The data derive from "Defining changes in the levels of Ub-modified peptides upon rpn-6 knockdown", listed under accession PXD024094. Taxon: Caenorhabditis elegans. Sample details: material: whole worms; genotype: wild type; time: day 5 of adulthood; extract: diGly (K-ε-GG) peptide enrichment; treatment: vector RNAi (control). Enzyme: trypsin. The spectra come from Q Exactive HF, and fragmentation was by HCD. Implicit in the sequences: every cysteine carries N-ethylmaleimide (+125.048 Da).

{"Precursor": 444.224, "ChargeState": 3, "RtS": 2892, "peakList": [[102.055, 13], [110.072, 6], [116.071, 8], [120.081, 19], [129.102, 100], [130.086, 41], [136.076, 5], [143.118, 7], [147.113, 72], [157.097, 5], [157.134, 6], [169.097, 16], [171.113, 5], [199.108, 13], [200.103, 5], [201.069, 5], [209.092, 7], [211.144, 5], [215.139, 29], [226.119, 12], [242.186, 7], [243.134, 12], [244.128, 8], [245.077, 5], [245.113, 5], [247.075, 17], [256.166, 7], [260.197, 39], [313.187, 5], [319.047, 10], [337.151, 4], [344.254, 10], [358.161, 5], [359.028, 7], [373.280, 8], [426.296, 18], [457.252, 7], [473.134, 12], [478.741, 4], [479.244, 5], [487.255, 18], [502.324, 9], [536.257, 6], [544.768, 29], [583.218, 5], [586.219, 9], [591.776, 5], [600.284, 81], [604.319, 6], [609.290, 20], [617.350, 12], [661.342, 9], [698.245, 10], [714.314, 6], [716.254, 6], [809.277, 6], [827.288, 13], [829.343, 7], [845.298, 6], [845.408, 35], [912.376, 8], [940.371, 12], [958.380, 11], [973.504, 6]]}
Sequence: IEDKCDEILK (confident, 99%)
PTMs: only the fixed ones | Share of listed intensity explained: 68% | Bond coverage: 9 of 9 | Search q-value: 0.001 | Protein match: Heat shock protein hsp-1 (hsp-1, P09446) | Taxon: Caenorhabditis elegans | Measured neutral mass: 1329.650 Da | Stretches of unproven order: none
Interpreted peaks: y1 (147.113) | y2 (260.197) | y3 (373.280) | y4 (502.324) | y5 (617.350) | y6 (845.408) | y7 (973.504) | y7^2 (487.255) | y8^2 (544.768) | y9^2 (609.290) | b2 (243.134) | b3 (358.161) | b5 (714.314) | b6 (829.343) | b7 (958.380) | y1-18 (129.102) | y1-17 (130.086) | y2-18 (242.186) | y7-17^2 (478.741) | y8-17^2 (536.257) | y9-18^2 (600.284) | b7-18 (940.371) | a2 (215.139) | int(DK) (244.128) | int(ED) (245.077) | int(CDE) (473.134) | int(CDEI) (586.219) | Imm-E (102.055) | y7-17^2 isotope (479.244)